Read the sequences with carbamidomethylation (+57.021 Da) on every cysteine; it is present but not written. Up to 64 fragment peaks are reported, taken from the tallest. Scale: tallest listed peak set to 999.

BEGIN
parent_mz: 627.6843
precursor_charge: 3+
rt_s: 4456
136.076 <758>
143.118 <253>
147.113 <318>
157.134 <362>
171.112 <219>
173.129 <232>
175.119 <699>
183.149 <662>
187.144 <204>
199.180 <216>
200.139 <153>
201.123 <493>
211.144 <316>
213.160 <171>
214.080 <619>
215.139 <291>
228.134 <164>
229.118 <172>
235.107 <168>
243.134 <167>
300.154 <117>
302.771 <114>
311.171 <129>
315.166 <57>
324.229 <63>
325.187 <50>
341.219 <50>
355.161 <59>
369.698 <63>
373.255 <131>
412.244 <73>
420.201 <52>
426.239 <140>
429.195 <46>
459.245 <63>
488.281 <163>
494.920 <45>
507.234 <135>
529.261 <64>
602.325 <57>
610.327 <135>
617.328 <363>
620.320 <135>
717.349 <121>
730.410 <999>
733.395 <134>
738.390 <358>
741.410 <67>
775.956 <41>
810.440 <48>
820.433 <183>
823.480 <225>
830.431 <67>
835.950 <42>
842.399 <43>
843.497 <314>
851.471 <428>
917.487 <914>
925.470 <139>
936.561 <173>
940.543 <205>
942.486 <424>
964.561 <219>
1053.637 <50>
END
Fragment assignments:
ion	m/z
y1 +R	175.12
y4 +NAM(ox)	507.23
y5 +L	620.32
y6 +L	733.40
y7 +S	820.43
y8 +P	917.49
y8 2+	459.25
b2 +IN	228.13
b5 +RPE	610.33
b6 +Q	738.39
b6 2+	369.70
b7 +L	851.47
b7 2+	426.24
b8 +I	964.56
a2	200.14
a7	823.48
a8	936.56
internal-LIP	324.23
internal-LLN	341.22
internal-PEQ	355.16
Call: INRPEQLIPSLLNAM(ox)R
Probability: 0.99
PTMs: oxidation on M15 | Elemental formula: C81H141N25O24S | Precursor mass error: +0.5 ppm | Bond coverage: 10 of 15 | Measured neutral mass: 1880.031 Da

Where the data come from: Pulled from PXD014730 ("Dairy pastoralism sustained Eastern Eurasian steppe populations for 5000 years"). The sample: organism: Homo sapiens (ancient); material: dental calculus; extract: demineralized, SP3 protein extraction. Cleavage enzyme: trypsin. Mass spectrometer used: Q Exactive.